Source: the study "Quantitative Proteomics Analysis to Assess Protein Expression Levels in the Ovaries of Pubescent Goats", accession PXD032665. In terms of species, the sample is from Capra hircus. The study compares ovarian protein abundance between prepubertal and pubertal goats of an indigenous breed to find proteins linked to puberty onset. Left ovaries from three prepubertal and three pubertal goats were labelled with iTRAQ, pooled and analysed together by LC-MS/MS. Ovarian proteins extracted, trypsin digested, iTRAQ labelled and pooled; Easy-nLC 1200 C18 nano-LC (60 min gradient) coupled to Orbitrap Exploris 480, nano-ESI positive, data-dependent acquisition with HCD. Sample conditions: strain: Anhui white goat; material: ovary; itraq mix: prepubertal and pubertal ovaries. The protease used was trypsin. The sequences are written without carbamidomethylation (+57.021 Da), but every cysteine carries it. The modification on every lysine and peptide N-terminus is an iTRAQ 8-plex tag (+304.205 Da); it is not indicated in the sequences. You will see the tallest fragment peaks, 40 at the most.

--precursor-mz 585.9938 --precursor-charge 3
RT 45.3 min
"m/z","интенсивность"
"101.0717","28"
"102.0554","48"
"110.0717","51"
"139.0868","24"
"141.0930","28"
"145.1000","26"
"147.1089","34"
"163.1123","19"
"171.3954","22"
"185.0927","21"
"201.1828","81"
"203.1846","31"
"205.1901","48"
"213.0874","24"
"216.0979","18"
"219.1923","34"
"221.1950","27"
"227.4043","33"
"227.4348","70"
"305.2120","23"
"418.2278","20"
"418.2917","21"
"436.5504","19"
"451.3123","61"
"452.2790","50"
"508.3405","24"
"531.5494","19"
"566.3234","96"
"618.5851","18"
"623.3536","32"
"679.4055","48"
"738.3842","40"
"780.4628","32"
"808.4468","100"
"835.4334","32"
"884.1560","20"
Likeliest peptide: FNLEIPDDGK, firm
Modified residues: only the fixed ones | Formula: C65[13C]14H126N18[15N]2O24 | Share of listed intensity explained: 41% | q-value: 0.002
What each peak is:
ion	m/z
y_1	451.3123
y_2	508.3405
y_4	738.3842
y_5	835.4334
y_5^2+	418.2278
b_1	452.2790
b_2	566.3234
b_3	679.4055
b_4	808.4468
imm. E	102.0554
intact tag	305.2120